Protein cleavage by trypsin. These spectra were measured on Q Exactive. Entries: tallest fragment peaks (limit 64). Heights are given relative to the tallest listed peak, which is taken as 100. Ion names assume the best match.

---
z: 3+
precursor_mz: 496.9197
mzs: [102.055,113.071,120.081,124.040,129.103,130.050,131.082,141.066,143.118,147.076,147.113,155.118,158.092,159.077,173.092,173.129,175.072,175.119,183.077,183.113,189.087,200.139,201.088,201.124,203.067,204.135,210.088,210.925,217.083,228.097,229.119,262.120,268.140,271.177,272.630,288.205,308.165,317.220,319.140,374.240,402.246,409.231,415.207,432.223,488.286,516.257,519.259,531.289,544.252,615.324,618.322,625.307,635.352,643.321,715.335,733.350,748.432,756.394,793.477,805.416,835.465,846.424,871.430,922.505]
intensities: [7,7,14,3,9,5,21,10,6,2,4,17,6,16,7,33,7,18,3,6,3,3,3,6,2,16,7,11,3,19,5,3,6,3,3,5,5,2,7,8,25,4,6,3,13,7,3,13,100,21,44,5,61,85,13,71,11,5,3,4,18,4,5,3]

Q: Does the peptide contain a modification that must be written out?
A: Yes: cyclisation to pyroglutamate on the N-terminus.

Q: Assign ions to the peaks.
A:
mz,ion
175.119,y1 +R
288.205,y2 +L
402.246,y3 +N
531.289,y4 +E
618.322,y5 +S
733.350,y6 +D
846.424,y7 +I
268.140,b2 +[Gln->pyro-Glu]-QR
415.207,b3 +F
544.252,b4 +E
272.630,b4^2
643.321,b5 +V
871.430,b7 +ID
158.092,y1-17
271.177,y2-17
715.335,y6-18
625.307,b5-18
516.257,a4
615.324,a5
175.072,int. DS-28
189.087,int. SE-28
201.124,int. EV-28
203.067,int. DS
217.083,int. SE
229.119,int. EV
102.055,immonium E
120.081,immonium F

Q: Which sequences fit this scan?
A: [Gln->pyro-Glu]-QRFEVIDSENLR
Conf.: 99%
Alternative assignments: none in contention

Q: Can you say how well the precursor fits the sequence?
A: Compared with the calculated m/z (496.9196), the error amounts to +0.3 ppm.

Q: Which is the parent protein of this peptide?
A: Protein translocase subunit SecA (secA, P28366), residues 613 to 624.

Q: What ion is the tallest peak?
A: m/z 544.252 is b4: the first 4 residues (QRFE), charge 1+.